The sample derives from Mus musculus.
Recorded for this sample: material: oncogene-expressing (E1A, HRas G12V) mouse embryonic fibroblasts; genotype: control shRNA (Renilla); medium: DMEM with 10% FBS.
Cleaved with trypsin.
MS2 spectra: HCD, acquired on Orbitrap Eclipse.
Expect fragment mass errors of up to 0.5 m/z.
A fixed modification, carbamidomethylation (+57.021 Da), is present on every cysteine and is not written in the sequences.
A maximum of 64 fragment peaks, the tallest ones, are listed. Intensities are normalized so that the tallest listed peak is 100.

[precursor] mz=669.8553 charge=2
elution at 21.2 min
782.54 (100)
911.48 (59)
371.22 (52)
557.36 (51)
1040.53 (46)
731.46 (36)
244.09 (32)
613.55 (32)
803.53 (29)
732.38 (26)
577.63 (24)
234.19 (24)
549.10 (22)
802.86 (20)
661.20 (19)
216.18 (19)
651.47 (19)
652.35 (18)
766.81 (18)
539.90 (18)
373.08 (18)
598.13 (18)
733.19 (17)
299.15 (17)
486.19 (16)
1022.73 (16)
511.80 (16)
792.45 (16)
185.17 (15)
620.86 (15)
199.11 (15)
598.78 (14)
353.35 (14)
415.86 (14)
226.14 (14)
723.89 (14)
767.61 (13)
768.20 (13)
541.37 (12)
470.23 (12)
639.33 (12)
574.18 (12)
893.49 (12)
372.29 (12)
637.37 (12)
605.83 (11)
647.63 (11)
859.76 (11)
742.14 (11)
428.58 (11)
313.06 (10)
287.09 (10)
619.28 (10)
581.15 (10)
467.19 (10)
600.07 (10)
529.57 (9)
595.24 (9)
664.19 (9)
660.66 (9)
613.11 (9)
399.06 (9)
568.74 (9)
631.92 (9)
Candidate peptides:
#1 LANEEIAQVHSK, 99%
Modifications: none; Theoretical neutral mass: 1337.6939 Da; Error: +1.6 ppm; Backbone bonds with an ion: 8 of 11; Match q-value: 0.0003; Protein match: Transforming acidic coiled-coil-containing protein 3 (Tacc3, Q9JJ11); Location: 570-581; Taxon: Mus musculus; Neutral mass: 1337.696 Da; Order not fixed by the main ion series: I6-Q8, S11-K12
Peak labels: {"234.19": "y2+ +SK", "371.22": "y3+ +H", "470.23": "y4+ +V", "782.54": "y7+ +IAQ", "911.48": "y8+ +E", "1040.53": "y9+ +E", "613.55": "y11++ +AN", "185.17": "b2+ +LA", "299.15": "b3+ +N", "557.36": "b5+ +EE", "216.18": "y2-H2O+", "893.49": "y8-H2O+", "372.29": "y3+ isotope"}